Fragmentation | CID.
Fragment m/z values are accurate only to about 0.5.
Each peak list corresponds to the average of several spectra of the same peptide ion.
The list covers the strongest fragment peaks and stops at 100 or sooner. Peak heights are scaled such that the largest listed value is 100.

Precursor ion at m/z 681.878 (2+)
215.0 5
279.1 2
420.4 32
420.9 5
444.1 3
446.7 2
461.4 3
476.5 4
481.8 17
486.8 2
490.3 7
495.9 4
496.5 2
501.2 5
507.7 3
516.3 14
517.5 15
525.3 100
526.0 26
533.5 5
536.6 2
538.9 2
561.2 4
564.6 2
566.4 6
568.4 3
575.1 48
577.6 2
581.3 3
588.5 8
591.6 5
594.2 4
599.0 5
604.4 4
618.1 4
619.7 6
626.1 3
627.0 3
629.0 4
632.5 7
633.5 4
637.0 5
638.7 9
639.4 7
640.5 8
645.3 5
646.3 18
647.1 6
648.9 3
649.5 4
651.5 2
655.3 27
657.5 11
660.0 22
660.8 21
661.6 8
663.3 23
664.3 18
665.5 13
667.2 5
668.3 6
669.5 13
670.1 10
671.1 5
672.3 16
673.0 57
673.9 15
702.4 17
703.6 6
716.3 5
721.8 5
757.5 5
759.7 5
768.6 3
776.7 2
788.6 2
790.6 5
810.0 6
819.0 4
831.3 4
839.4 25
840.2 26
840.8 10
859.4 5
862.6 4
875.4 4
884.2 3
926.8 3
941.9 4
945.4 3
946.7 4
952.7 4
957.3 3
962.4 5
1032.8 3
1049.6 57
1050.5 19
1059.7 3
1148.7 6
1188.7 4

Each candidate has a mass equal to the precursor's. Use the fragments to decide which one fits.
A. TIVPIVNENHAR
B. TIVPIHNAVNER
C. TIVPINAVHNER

Select B (TIVPIHNAVNER). Looking at matched b and y ions, we get 11 for A, 16 for B and 13 for C.

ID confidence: high
Fragment matches: y4 at 517.5; y6 +NA at 702.4; y7 +H at 839.4; y7^2+ at 420.4; y9 +PI at 1049.6; y9^2+ at 525.3; y10 +V at 1148.7; y10^2+ at 575.1; b10 at 1059.7; b11 +E at 1188.7; y9-H2O^2+ at 516.3; b7-H2O at 757.5; precursor-H2O^2+ at 673.0; y6 M+1 at 703.6; y9 M+1 at 1050.5